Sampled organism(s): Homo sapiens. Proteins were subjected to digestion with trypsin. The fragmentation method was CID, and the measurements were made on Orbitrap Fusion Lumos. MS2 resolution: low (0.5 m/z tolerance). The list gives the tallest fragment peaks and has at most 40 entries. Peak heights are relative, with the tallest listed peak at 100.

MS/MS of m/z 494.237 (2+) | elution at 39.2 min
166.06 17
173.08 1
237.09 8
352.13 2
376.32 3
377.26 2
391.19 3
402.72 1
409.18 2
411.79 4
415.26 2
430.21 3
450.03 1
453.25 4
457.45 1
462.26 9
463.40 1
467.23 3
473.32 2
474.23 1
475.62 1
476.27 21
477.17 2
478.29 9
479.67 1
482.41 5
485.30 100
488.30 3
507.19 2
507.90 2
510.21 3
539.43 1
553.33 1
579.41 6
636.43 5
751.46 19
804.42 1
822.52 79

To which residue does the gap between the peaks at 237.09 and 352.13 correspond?
The gap comes to 115.04. The residue that fits is aspartate (D), residue mass 115.03.

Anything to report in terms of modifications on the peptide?
Yes. Modification entry: a TMT 6/10/11-plex tag on the N-terminus and oxidation on M7.

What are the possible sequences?
[TMT6plex]-FTTGDAM[Oxidation] [99%]

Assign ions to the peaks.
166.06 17 y1
173.08 1 ?
237.09 8 y2
352.13 2 y3
376.32 3 ?
377.26 2 b1
391.19 3 y4-H2O
402.72 1 ?
409.18 2 y4
411.79 4 ?
415.26 2 ?
430.21 3 ?
450.03 1 ?
453.25 4 ?
457.45 1 ?
462.26 9 ?
463.40 1 ?
467.23 3 ?
473.32 2 ?
474.23 1 ?
475.62 1 ?
476.27 21 ?
477.17 2 ?
478.29 9 b2
479.67 1 ?
482.41 5 ?
485.30 100 precursor-H2O^2
488.30 3 ?
507.19 2 ?
507.90 2 ?
510.21 3 y5
539.43 1 ?
553.33 1 ?
579.41 6 b3
636.43 5 b4
751.46 19 b5
804.42 1 ?
822.52 79 b6

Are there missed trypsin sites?
No.

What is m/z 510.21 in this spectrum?
At m/z 510.21 the ion is y5, which denotes the last 5 residues (TGDAM), charge 1+.

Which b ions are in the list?
b1, b2, b3, b4, b5 and b6.